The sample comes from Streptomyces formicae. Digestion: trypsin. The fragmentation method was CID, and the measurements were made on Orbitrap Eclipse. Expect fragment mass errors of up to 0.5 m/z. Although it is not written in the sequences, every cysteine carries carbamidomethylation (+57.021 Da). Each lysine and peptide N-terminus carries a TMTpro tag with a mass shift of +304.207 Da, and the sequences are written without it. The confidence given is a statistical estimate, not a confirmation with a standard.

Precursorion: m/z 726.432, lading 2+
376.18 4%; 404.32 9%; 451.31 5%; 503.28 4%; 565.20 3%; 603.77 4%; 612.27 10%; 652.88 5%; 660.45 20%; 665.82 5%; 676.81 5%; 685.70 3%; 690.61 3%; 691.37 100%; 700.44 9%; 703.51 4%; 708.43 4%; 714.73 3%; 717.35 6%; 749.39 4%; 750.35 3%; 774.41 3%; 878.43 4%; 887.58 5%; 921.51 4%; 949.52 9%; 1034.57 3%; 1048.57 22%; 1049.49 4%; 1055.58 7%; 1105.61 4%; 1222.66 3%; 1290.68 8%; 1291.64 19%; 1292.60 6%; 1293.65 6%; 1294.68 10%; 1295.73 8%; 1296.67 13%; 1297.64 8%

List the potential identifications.
VVAEAFLAATR
Reliability: 99%

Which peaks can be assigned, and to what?
y7 = 749.39; y8 = 878.43; y9 = 949.52; y10 = 1048.57; b1 = 404.32; b2 = 503.28; b4 = 703.51; b5 = 774.41; b6 = 921.51; b7 = 1034.57; b8 = 1105.61; y6-H2O = 660.45; a1 = 376.18; y10 iso1 = 1049.49